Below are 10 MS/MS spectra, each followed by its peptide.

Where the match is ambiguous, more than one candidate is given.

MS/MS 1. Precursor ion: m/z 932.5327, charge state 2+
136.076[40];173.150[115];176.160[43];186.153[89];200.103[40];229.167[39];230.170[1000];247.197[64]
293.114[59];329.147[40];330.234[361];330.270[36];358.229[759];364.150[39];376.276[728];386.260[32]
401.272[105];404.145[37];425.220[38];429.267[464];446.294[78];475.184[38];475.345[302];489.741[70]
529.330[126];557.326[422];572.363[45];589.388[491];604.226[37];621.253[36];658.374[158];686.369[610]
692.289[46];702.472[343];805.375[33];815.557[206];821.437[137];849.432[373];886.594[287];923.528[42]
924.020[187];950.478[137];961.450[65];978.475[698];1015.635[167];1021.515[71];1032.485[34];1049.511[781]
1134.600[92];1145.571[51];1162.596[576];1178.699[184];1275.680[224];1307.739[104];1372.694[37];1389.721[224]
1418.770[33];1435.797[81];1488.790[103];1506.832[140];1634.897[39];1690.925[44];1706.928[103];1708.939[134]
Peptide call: [TMT6plex]-QAQEYEALLNVK[TMT6plex] (0.99)
Chemical formula: C78[13C]8H140N18[15N]2O25; Calculated mass: 1863.0508 Da; Precursor error: +0.0 ppm; Precursor neutral mass: 1863.051 Da; Order taken from the database: none
Peak identities: 376.276 is y1, 475.345 is y2, 589.388 is y3, 702.472 is y4, 815.557 is y5, 886.594 is y6, 1015.635 is y7, 1178.699 is y8, 1307.739 is y9, 1435.797 is y10, 1506.832 is y11, 358.229 is b1, 429.267 is b2, 557.326 is b3, 686.369 is b4, 849.432 is b5, 978.475 is b6, 1049.511 is b7, 1162.596 is b8, 1275.680 is b9, 1389.721 is b10, 1488.790 is b11, 572.363 is y3-NH3, 1418.770 is y10-NH3, 961.450 is b6-NH3, 1032.485 is b7-NH3, 1145.571 is b8-NH3, 1372.694 is b10-NH3, 330.234 is a1, 401.272 is a2, 529.330 is a3, 658.374 is a4, 821.437 is a5, 950.478 is a6, 1021.515 is a7, 1134.600 is a8, 923.528 is precursor-H2O++, 924.020 is precursor-NH3++, 200.103 is int(AQ), 293.114 is int(EY), 329.147 is int(AQE), 364.150 is int(YEA), 136.076 is immonium Y, 230.170 is tag ion

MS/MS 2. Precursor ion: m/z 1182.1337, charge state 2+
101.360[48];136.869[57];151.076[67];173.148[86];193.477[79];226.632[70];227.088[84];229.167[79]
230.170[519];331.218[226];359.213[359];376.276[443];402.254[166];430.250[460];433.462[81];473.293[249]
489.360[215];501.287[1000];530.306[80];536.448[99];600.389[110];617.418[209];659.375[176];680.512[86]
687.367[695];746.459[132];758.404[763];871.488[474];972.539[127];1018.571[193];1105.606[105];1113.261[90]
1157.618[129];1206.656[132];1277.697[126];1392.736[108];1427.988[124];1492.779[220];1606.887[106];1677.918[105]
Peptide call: [TMT6plex]-EAAWAITNATSGGSAEQIK[TMT6plex] (0.99)
Chemical formula: C97[13C]8H169N25[15N]2O34; Calculated mass: 2362.2534 Da; Precursor error: -0.2 ppm; Precursor neutral mass: 2362.253 Da; Order taken from the database: G12-A15
Peak identities: 376.276 is y1, 489.360 is y2, 617.418 is y3, 746.459 is y4, 1018.571 is y8, 1105.606 is y9, 1206.656 is y10, 1277.697 is y11, 1492.779 is y13, 359.213 is b1, 430.250 is b2, 501.287 is b3, 687.367 is b4, 758.404 is b5, 871.488 is b6, 972.539 is b7, 1157.618 is b9, 600.389 is y3-NH3, 331.218 is a1, 402.254 is a2, 473.293 is a3, 659.375 is a4, 230.170 is tag ion

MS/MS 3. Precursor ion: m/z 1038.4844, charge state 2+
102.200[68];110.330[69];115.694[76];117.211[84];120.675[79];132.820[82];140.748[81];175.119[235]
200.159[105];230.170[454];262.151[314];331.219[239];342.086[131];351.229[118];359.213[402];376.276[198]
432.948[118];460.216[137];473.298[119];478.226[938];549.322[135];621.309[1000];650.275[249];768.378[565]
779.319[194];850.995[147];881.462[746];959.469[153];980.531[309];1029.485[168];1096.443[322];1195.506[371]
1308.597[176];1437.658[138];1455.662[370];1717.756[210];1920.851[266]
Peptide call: [TMT6plex]-EFDFLVTSEEGDSESR (0.99)
Chemical formula: C86[13C]4H135N20[15N]O35; Calculated mass: 2074.9534 Da; Precursor error: +0.4 ppm; Precursor neutral mass: 2074.954 Da; Order taken from the database: F2-D3, T7-E9, G11-D12, S13-E14
Peak identities: 175.119 is y1, 262.151 is y2, 478.226 is y4, 650.275 is y6, 779.319 is y7, 1096.443 is y10, 1195.506 is y11, 1308.597 is y12, 1455.662 is y13, 1717.756 is y15, 359.213 is b1, 621.309 is b3, 768.378 is b4, 881.462 is b5, 980.531 is b6, 460.216 is y4-H2O, 1437.658 is y13-H2O, 331.219 is a1, 1029.485 is precursor-H2O++, 230.170 is tag ion

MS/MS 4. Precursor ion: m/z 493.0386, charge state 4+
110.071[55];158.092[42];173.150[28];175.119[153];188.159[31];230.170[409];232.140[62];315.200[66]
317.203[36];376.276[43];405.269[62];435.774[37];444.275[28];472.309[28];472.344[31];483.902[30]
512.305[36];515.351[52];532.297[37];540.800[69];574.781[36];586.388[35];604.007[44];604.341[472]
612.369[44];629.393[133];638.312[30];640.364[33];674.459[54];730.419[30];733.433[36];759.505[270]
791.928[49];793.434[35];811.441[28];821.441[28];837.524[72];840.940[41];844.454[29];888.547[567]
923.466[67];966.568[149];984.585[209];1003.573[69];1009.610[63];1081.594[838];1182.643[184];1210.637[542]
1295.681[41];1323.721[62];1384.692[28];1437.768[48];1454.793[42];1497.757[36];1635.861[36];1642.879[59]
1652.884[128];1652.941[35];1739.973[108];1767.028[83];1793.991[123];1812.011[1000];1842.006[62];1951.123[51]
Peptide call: [TMT6plex]-SK[TMT6plex]YEDEINK[TMT6plex]R (0.99)
Chemical formula: C78[13C]12H148N19[15N]3O26; Calculated mass: 1968.1249 Da; Precursor error: +0.2 ppm; Precursor neutral mass: 1968.125 Da; Order taken from the database: none
Peak identities: 175.119 is y1, 759.505 is y4, 888.547 is y5, 1003.573 is y6, 1295.681 is y8, 1652.941 is y9, 317.203 is b1, 674.459 is b2, 837.524 is b3, 966.568 is b4, 1081.594 is b5, 1210.637 is b6, 1323.721 is b7, 1437.768 is b8, 158.092 is y1-NH3, 515.351 is y2-NH3, 629.393 is y3-NH3, 315.200 is y3-NH3++, 435.774 is y5-H2O++, 532.297 is b5-H2O++, 1182.643 is a6, 472.309 is int(NK[TMT6plex]), 230.170 is tag ion

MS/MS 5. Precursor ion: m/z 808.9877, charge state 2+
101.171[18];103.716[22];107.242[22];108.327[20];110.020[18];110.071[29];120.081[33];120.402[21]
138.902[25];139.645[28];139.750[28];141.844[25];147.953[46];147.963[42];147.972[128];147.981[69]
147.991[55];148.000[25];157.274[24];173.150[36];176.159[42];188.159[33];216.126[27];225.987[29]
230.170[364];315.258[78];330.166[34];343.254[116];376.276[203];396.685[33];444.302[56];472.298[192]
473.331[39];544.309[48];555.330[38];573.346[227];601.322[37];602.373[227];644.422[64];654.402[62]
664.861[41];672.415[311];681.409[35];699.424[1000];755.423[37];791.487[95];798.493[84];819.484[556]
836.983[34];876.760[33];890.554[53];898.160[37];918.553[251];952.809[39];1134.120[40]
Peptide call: [TMT6plex]-LETVFVPPEK[TMT6plex] (0.99)
Chemical formula: C71[13C]8H127N13[15N]2O20; Calculated mass: 1615.9591 Da; Precursor error: +1.1 ppm; Precursor neutral mass: 1615.961 Da; Order taken from the database: P8-E9
Peak identities: 376.276 is y1, 602.373 is y3, 699.424 is y4, 798.493 is y5, 343.254 is b1, 472.298 is b2, 573.346 is b3, 672.415 is b4, 819.484 is b5, 918.553 is b6, 681.409 is y4-H2O, 555.330 is b3-H2O, 654.402 is b4-H2O, 315.258 is a1, 444.302 is a2, 644.422 is a4, 791.487 is a5, 890.554 is a6, 330.166 is int(ETV), 120.081 is immonium F, 230.170 is tag ion

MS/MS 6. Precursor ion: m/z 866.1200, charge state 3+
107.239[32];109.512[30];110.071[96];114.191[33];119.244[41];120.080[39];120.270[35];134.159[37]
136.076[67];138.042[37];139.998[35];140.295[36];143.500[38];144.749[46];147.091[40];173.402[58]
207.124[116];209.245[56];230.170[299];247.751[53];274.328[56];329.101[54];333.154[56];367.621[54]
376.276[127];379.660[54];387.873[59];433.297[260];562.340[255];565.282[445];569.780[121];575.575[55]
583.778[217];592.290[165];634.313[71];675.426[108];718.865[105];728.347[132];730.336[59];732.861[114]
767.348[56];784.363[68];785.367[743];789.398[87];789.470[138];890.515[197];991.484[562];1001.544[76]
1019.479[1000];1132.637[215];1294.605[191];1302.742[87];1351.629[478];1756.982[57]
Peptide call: [TMT6plex]-GYDYGPHFQGILETNLEGK[TMT6plex] (0.99)
Chemical formula: C113[13C]8H180N26[15N]2O35; Calculated mass: 2595.3375 Da; Precursor error: +0.3 ppm; Precursor neutral mass: 2595.338 Da; Order taken from the database: G1-D3, P6-H7
Peak identities: 376.276 is y1, 433.297 is y2, 562.340 is y3, 675.426 is y4, 789.470 is y5, 890.515 is y6, 1132.637 is y8, 1302.742 is y10, 565.282 is b3, 728.347 is b4, 785.367 is b5, 1019.479 is b7, 583.778 is b8++, 1294.605 is b9, 1351.629 is b10, 732.861 is b11++, 789.398 is b12++, 1001.544 is y7-H2O, 991.484 is a7, 333.154 is int(FQG), 110.071 is immonium H, 120.080 is immonium F, 136.076 is immonium Y, 230.170 is tag ion

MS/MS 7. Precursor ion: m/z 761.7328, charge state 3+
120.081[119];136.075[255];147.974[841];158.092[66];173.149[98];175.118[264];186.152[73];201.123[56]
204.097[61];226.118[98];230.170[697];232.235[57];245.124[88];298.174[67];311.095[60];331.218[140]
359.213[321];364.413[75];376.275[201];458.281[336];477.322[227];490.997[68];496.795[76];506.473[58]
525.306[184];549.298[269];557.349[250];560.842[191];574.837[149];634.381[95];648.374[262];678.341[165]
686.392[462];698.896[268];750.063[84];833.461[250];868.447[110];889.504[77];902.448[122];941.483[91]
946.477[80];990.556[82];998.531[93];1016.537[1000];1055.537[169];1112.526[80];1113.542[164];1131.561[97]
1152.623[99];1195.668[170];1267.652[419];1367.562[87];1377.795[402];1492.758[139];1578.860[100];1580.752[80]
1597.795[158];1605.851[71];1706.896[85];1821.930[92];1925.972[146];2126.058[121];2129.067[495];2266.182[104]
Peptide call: [TMT6plex]-EVVEFYRDPQLESSLSR (0.99)
Chemical formula: C98[13C]4H160N25[15N]O33; Calculated mass: 2282.1746 Da; Precursor error: +0.9 ppm; Precursor neutral mass: 2282.177 Da; Order taken from the database: Y6-R7, P9-Q10, S14-S16
Peak identities: 175.118 is y1, 549.298 is y5, 678.341 is y6, 1016.537 is y9, 1131.561 is y10, 1597.795 is y13, 359.213 is b1, 458.281 is b2, 557.349 is b3, 686.392 is b4, 833.461 is b5, 1152.623 is b7, 1267.652 is b8, 1492.758 is b10, 1605.851 is b11, 1821.930 is b13, 158.092 is y1-NH3, 245.124 is y2-NH3, 998.531 is y9-H2O, 331.218 is a1, 201.123 is int(SL), 226.118 is int(PQ), 120.081 is immonium F, 136.075 is immonium Y, 230.170 is tag ion

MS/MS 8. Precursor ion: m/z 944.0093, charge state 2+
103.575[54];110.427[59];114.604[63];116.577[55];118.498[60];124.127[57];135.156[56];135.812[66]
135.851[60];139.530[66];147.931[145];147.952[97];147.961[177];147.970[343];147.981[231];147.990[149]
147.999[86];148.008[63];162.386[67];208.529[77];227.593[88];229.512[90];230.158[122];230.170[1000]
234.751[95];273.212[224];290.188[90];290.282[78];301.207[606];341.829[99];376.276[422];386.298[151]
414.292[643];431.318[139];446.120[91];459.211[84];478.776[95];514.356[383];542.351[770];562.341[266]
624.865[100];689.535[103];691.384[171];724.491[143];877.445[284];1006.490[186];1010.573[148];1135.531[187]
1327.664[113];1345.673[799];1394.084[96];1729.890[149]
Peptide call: [TMT6plex]-ALQPLEEGEEGEK[TMT6plex] (0.99)
Chemical formula: C76[13C]8H137N17[15N]2O29; Calculated mass: 1886.0039 Da; Precursor error: +0.1 ppm; Precursor neutral mass: 1886.004 Da; Order taken from the database: P4-L5, G8-E9, G11-E12
Peak identities: 376.276 is y1, 562.341 is y3, 691.384 is y4, 877.445 is y6, 1006.490 is y7, 1135.531 is y8, 1345.673 is y10, 301.207 is b1, 414.292 is b2, 542.351 is b3, 1010.573 is b7, 1327.664 is y10-H2O, 273.212 is a1, 386.298 is a2, 514.356 is a3, 230.170 is tag ion

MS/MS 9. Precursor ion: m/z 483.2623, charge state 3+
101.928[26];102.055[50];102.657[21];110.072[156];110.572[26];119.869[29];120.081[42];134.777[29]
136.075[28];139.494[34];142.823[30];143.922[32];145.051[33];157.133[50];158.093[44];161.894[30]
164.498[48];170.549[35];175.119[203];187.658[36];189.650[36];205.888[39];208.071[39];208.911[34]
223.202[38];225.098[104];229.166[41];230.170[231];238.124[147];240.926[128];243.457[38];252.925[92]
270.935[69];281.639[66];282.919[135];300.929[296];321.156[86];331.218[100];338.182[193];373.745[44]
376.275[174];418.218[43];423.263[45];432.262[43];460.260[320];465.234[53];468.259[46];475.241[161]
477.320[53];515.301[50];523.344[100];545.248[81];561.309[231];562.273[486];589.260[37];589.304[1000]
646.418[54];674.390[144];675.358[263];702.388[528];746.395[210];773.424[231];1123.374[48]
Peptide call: [TMT6plex]-TEELALSHYR (0.99)
Chemical formula: C61[13C]4H103N16[15N]O20; Calculated mass: 1446.7670 Da; Precursor error: -1.3 ppm; Precursor neutral mass: 1446.765 Da; Order taken from the database: none
Peak identities: 175.119 is y1, 338.182 is y2, 475.241 is y3, 238.124 is y3++, 562.273 is y4, 281.639 is y4++, 675.358 is y5, 746.395 is y6, 331.218 is b1, 460.260 is b2, 589.304 is b3, 702.388 is b4, 773.424 is b5, 158.093 is y1-NH3, 321.156 is y2-NH3, 545.248 is y4-NH3, 432.262 is a2, 561.309 is a3, 674.390 is a4, 225.098 is int(SH), 102.055 is immonium E, 110.072 is immonium H, 136.075 is immonium Y, 230.170 is tag ion

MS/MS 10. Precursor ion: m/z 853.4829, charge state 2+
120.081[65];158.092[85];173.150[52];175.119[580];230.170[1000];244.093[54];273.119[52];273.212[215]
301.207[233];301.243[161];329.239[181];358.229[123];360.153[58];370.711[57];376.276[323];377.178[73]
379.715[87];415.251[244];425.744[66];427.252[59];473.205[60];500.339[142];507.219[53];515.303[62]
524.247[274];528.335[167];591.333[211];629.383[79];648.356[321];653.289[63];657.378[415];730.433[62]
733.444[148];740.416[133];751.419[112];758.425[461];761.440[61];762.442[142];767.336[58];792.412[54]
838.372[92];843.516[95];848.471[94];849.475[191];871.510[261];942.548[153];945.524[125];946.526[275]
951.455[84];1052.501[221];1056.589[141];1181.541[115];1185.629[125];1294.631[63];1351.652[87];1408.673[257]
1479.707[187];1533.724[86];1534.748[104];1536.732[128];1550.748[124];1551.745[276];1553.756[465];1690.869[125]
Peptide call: [TMT6plex]-VFDGIPPPYDK[TMT6plex] (0.99)
Chemical formula: C76[13C]8H126N14[15N]2O21; Calculated mass: 1704.9493 Da; Precursor error: +1.2 ppm; Precursor neutral mass: 1704.951 Da; Order taken from the database: F2-D3, P8-D10
Peak identities: 376.276 is y1, 751.419 is y4, 848.471 is y5, 945.524 is y6, 329.239 is b1, 591.333 is b3, 648.356 is b4, 761.440 is b5, 301.243 is a1, 733.444 is a5, 120.081 is immonium F, 230.170 is tag ion

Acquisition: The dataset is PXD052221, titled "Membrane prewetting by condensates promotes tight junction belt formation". Taxonomy: Canis lupus familiaris. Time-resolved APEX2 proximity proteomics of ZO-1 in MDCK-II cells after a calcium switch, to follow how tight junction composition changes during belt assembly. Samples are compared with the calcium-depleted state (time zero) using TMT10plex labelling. Peptides were generated by digestion with trypsin. Measured on Orbitrap Fusion Lumos.